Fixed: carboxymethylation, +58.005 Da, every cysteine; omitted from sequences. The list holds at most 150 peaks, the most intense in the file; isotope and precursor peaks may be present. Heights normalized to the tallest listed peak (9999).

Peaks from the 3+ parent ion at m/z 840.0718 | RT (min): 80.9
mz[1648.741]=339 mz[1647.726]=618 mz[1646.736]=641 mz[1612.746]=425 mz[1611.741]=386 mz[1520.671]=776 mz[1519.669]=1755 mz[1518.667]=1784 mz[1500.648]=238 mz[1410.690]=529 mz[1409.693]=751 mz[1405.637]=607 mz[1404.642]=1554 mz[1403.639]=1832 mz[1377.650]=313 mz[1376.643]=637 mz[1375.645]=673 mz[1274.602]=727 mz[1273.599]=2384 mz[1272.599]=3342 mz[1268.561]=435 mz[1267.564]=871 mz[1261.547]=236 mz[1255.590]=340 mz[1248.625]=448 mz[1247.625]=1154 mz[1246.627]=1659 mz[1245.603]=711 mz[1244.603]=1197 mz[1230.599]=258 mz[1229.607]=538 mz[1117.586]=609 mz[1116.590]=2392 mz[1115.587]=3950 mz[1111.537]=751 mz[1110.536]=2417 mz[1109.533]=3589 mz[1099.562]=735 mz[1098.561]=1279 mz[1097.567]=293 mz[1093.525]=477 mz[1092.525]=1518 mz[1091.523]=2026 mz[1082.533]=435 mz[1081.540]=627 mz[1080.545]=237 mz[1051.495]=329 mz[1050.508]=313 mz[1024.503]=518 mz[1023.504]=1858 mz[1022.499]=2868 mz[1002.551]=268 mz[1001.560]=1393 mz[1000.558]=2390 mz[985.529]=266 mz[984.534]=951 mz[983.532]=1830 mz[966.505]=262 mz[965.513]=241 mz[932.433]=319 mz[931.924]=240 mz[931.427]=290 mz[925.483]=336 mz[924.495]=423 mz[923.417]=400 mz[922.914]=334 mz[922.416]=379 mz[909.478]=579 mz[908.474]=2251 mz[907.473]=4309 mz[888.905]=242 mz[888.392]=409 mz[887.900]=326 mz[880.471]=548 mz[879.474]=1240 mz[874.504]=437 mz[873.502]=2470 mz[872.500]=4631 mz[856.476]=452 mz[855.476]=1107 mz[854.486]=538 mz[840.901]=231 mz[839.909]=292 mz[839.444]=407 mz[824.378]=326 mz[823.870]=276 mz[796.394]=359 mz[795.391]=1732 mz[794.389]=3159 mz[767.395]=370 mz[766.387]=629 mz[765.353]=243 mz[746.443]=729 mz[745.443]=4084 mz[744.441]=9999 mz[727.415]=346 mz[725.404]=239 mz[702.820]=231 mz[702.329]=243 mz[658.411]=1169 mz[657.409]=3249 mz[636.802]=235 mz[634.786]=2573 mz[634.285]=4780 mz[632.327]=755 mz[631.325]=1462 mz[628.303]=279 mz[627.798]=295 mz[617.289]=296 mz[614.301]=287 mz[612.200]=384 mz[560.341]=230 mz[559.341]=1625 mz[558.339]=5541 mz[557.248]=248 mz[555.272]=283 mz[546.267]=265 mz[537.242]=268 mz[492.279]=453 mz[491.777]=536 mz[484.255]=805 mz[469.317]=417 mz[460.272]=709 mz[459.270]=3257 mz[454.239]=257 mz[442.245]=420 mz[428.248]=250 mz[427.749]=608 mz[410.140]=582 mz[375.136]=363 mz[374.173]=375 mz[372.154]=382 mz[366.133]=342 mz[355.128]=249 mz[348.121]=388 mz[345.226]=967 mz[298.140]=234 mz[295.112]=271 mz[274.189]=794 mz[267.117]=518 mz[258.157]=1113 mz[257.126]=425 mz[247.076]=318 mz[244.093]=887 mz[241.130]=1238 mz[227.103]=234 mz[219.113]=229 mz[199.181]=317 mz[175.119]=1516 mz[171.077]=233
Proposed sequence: TRPEFYLN(+0.98)SYMDQQSVVNAVR - almost certain, 99%
PTMs: deamidation on N8
Monoisotopic mass: 2517.1958 Da
Bond coverage: 18 of 20
Order not shown by the fragments: T1-R2, P3-E4
Fragment ions: y1 175.119; internal PE 227.103; b2-NH3 241.130; internal DQ 244.093; internal MD 247.076; internal QQ 257.126; b2 258.157; internal YM-CO 267.117; y2 274.189; internal YM 295.112; y3 345.226; internal N(+0.98)SY-H2O 348.121; internal N(+0.98)SY 366.133; internal DQQ 372.154; internal PEF 374.173; internal MDQ 375.136; internal YMD 410.140; y8-H2O^2+ 427.749; y8-H2O^2+ isotope 428.248; y4-NH3 442.245; b7^2+ 454.239; y4 459.270; y4 isotope 460.272; b4 484.255; y9-H2O^2+ 491.777; y9-H2O^2+ isotope 492.279; b9-H2O^2+ 546.267; b9^2+ 555.272; y5 558.339; y5 isotope 559.341; y5 2nd isotope 560.341; b5-NH3 614.301; b10-H2O^2+ 627.798; b10-H2O^2+ isotope 628.303; b5 631.325; b5 isotope 632.327; b10^2+ 636.802; y6 657.409; y6 isotope 658.411; b11^2+ 702.329; y7-NH3 727.415; y7 744.441; y7 isotope 745.443; y7 2nd isotope 746.443; internal PEFYLN(+0.98) 765.353; b6 794.389; b6 isotope 795.391; b6 2nd isotope 796.394; b13^2+ 823.870; b13^2+ isotope 824.378; y8-H2O 854.486; y8-NH3 855.476; y8-NH3 isotope 856.476; y8 872.500; y8 isotope 873.502; y8 2nd isotope 874.504; a7 879.474; a7 isotope 880.471; b14^2+ 887.900; b7 907.473; b7 isotope 908.474; b7 2nd isotope 909.478; y9-NH3 983.532; y9-NH3 isotope 984.534; y9-NH3 2nd isotope 985.529; y9 1000.558; y9 isotope 1001.560; b8 1022.499; b8 isotope 1023.504; b8 2nd isotope 1024.503; a9 1081.540; b9-H2O 1091.523; b9-H2O isotope 1092.525; b9-H2O 2nd isotope 1093.525; y10-H2O 1097.567; y10-NH3 1098.561; y10-NH3 isotope 1099.562; b9 1109.533; b9 isotope 1110.536; b9 2nd isotope 1111.537; y10 1115.587; y10 isotope 1116.590; y10 2nd isotope 1117.586; y11-NH3 1229.607; a10 1244.603; a10 isotope 1245.603; y11 1246.627; y11 isotope 1247.625; y11 2nd isotope 1248.625; b10 1272.599; b10 isotope 1273.599; b10 2nd isotope 1274.602; a11 1375.645; a11 isotope 1376.643; a11 2nd isotope 1377.650; b11 1403.639; b11 isotope 1404.642; b11 2nd isotope 1405.637; y12 1409.693; y12 isotope 1410.690; b12-H2O 1500.648; b12 1518.667; b12 isotope 1519.669; b12 2nd isotope 1520.671; y14 1611.741; y14 isotope 1612.746; b13 1646.736; b13 isotope 1647.726; b13 2nd isotope 1648.741

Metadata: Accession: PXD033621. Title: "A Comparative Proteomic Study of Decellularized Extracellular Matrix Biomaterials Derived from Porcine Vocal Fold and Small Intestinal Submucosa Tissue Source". Source species: Sus scrofa. Sample details: material: vocal fold; treatment: decellularized. The digesting enzyme was trypsin. Run on Orbitrap Fusion.